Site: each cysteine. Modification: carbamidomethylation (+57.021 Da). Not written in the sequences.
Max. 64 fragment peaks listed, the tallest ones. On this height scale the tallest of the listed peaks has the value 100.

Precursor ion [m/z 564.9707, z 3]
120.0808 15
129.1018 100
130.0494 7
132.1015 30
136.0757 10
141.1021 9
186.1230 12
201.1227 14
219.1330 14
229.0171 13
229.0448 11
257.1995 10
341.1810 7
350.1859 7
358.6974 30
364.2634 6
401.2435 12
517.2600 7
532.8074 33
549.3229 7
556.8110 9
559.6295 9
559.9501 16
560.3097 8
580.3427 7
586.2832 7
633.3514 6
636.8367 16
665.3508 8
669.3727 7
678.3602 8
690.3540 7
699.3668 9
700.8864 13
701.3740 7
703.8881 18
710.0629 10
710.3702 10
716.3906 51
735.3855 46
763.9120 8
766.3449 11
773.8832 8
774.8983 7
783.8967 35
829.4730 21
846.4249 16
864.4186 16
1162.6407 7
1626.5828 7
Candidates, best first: {"KKGLSSDLEGEKTTSL": "secure, 99%"}
PTMs: none | Molecular formula: C71H125N19O28 | Theoretical neutral mass: 1691.8941 Da | Error: -2.3 ppm | Intensity explained: 54% | Bonds covered: 10 of 15 | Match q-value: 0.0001 | From protein: A-kinase anchor protein 12 (AKAP12, Q02952) | Protein's organism: Homo sapiens
Peak assignments:
129.1018 b2^2
132.1015 y1
186.1230 KG internal
201.1227 y2-H2O
219.1330 y2
257.1995 b2
350.1859 b7-NH3^2
358.6974 b7^2
549.3229 y5
636.8367 b12^2
678.3602 y6
690.3540 y13^2
699.3668 b7-NH3
716.3906 b7
735.3855 y7
829.4730 b8
846.4249 y8-H2O
864.4186 y8

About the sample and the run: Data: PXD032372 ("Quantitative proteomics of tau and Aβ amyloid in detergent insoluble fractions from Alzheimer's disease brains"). Sample origin: Homo sapiens. 1% sarkosyl extraction of frontal cortex, 100,000g pellet, trypsin or Lys-N digestion, stable isotope labelled standards, label-free LC-MS/MS on Orbitrap. Recorded for this sample: material: frontal cortex; clinical group: Alzheimer's disease. Proteins were cut into peptides with Lys-N. Note that the data were acquired on Orbitrap Eclipse with HCD fragmentation.